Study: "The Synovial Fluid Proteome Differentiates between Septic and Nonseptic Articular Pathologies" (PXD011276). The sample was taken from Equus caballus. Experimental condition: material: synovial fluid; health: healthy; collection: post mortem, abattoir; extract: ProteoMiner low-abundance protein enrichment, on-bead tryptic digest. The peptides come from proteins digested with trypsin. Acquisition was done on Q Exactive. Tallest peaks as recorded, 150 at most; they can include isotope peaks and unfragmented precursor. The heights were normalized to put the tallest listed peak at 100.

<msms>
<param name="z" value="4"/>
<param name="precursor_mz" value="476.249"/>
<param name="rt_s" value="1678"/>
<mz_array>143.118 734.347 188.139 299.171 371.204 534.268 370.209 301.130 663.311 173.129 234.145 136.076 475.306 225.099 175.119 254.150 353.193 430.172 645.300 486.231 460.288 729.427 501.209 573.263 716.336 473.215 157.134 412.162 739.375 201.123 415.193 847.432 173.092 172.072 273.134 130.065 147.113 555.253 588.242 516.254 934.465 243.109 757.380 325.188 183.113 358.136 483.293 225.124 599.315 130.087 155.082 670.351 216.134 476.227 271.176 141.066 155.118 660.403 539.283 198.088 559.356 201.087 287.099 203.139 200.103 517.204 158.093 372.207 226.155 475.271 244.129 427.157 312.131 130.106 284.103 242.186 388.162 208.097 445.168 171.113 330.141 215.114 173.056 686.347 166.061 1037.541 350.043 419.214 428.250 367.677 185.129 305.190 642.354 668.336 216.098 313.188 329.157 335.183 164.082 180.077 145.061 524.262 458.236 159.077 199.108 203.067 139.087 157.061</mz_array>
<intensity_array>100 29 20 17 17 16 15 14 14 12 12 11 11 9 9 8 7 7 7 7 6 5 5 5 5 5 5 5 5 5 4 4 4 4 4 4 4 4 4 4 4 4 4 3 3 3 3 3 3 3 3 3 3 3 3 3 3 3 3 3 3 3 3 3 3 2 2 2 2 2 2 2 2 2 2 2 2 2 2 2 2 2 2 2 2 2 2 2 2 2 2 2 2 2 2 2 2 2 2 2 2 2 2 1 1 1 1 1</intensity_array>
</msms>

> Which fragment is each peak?
y1 (147.11) | y2 (234.15) | y3 (371.20) | y4 (534.27) | y5 (663.31) | y6 (734.35) | y6^2 (367.68) | y7 (847.43) | y8 (934.47) | b1 (171.11) | b2 (299.17) | b3 (370.21) | b4 (483.29) | y1-NH3 (130.09) | y2-H2O (216.13) | y3-H2O (353.19) | y4-H2O (516.25) | y5-H2O (645.30) | y6-H2O (716.34) | b11-H2O (1037.54) | b15-H2O^2 (757.38) | a1 (143.12) | a2 (271.18) | internal AS-H2O (141.07) | internal DG-CO (145.06) | internal AL-CO (157.13) | internal AS (159.08) | internal GGG (172.07) | internal DG (173.06) | internal AE-CO (173.09) | internal SL-CO (173.13) | internal SL-H2O (183.11) | internal AL (185.13) | internal GAS-H2O (198.09) | internal QA (200.10) | internal AE (201.09) | internal SL (201.12) | internal GAS (216.10) | internal HS (225.10) | internal LK (242.19) | internal GGGA (243.11) | internal KD (244.13) | internal YH-CO (273.13) | internal DGGG (287.10) | internal YH (301.13) | internal QAL (313.19) | internal YHS (388.16) | internal EYH-H2O (412.16) | internal ALKD (428.25) | internal EYH (430.17) | internal AEYH (501.21) | internal EYHS (517.20) | imm(Y) (136.08) | y3 M+1 (372.21)

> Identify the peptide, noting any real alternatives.
(+57.02)-LQALKDGGGASLAEYHSK (good)

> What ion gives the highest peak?
What appears at m/z 143.118 is a1, namely the first residue (L), charge 1+, minus CO.

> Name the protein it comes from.
Apolipoprotein A-I (APOA1, A0A9L0RR06), residues 186 to 203.

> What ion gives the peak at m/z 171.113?
Peak at m/z 171.113, assigned b1: the first residue (L), charge 1+.